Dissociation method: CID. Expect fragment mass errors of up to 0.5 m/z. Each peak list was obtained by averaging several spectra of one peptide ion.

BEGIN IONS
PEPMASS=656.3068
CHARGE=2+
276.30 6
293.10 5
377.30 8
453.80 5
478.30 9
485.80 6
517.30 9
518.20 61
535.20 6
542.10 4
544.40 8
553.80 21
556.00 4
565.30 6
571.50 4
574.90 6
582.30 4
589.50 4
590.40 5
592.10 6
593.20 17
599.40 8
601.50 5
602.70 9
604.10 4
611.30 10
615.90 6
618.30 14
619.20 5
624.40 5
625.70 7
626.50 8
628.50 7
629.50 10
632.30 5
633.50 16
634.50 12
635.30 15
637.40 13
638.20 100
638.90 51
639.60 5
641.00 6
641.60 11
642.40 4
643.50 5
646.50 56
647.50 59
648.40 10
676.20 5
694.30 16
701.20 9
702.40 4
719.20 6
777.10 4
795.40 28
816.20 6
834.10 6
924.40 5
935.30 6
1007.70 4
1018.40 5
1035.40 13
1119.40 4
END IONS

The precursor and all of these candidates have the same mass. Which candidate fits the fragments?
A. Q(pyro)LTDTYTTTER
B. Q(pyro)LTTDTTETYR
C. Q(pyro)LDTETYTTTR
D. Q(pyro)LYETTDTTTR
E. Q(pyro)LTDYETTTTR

Q(pyro)LYETTDTTTR, listed as D.

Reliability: 0.99
What each peak is: y2 = 276.30 | y3 = 377.30 | y4 = 478.30 | b4 = 517.30 | y9++ = 544.40 | y5 = 593.20 | b5 = 618.30 | b5 M+1 = 619.20 | precursor-H2O++ = 647.50 | y6 = 694.30 | b6 = 719.20 | y7 = 795.40 | y8 = 924.40 | b8 = 935.30 | b9-H2O = 1018.40